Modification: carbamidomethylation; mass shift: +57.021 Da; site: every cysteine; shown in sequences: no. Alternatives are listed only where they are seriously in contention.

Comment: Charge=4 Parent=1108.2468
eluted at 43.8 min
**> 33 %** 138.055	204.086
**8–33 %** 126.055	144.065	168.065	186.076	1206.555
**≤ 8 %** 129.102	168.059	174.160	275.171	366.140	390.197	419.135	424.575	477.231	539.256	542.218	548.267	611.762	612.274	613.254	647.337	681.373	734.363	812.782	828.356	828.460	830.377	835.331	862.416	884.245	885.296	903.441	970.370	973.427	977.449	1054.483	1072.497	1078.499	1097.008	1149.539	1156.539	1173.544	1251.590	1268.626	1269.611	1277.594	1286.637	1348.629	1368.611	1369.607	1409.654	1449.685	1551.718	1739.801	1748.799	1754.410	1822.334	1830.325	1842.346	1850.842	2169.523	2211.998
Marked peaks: y3 at 275.17; y4 at 390.20; y5 at 477.23; y6 at 548.27; y7 at 647.34; y8 at 734.36; y9 at 862.42; y10 at 977.45; y11 at 1078.50; y12 at 1149.54; y13 at 1206.56; y14 at 1277.59; y15 at 1348.63; y16 at 1449.69; b11 at 973.43; b12 at 1072.50; b13 at 1173.54; b14 at 1286.64; y1-H2O at 129.10; y24-H2O 2+ at 1097.01; b7-NH3 at 542.22; b8-H2O at 612.27; b8-NH3 at 613.25; b10-NH3 at 828.36; b12-H2O at 1054.48; b14-H2O at 1268.63; b14-NH3 at 1269.61; ox HexNAc fragment at 138.06; ox HexNAc fragment at 144.07; ox HexNAc-2H2O at 168.07; ox HexNAc-H2O at 186.08; ox HexNAc at 204.09; ox HexHexNAc at 366.14; Y0 2+ at 1748.80
First choice: GNSAASAASQQVTLSAGSQTETTAAGATDQSVASDGAK plus O-linked sugar of composition HexNAc3Hex2 (+933.344 Da), site not determined (confidence 90%)
Neutral mass: 4428.958 Da

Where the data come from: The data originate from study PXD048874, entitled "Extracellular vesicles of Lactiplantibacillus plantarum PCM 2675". Recorded for this sample: organism: Lactiplantibacillus plantarum; strain: PCM 2675; material: extracellular vesicles; medium: MRS agar. The enzyme used for digestion was trypsin. The mass spectrometer used for acquisition was Q Exactive HF.